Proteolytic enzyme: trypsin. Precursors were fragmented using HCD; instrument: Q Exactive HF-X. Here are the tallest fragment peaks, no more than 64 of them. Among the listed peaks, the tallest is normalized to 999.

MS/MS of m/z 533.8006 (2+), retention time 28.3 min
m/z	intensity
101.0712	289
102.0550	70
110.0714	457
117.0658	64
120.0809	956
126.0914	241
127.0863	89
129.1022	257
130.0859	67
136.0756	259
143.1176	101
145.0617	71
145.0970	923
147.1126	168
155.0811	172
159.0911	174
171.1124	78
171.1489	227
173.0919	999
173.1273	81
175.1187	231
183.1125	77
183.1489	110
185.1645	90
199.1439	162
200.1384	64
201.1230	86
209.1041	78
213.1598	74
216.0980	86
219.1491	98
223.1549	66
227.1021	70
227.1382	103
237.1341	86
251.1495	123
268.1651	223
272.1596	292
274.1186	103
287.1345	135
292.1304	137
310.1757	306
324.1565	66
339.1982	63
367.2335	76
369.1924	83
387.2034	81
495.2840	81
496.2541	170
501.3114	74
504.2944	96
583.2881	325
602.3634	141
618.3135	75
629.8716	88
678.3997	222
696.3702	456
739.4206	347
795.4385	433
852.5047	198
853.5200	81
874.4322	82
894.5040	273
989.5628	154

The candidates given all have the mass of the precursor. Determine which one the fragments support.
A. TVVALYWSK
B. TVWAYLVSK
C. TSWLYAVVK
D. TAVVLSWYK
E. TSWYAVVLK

Pick D, TAVVLSWYK. Counting the matched b and y ions gives 4 for A, 3 for B, 1 for C, 9 for D and 1 for E.

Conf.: high
Fragment ions: 173.0919 is b2, 145.0970 is a2, 696.3702 is y5, 795.4385 is y6, 583.2881 is y4, 310.1757 is y2, 272.1596 is b3, 894.5040 is y7, 136.0756 is Imm-Y, 129.1022 is y1-18, 171.1489 is int(VV-28), 159.0911 is Imm-W, 155.0811 is b2-18, 496.2541 is y3, 147.1126 is y1, 199.1439 is int(VV), 274.1186 is int(SW), 143.1176 is int(AV-28), 185.1645 is int(VL-28), 201.1230 is int(LS), 369.1924 is int(LSW-18), 387.2034 is int(LSW), 173.1273 is int(LS-28), 171.1124 is int(AV), 183.1125 is int(LS-18), 213.1598 is int(VL), 130.0859 is y1-17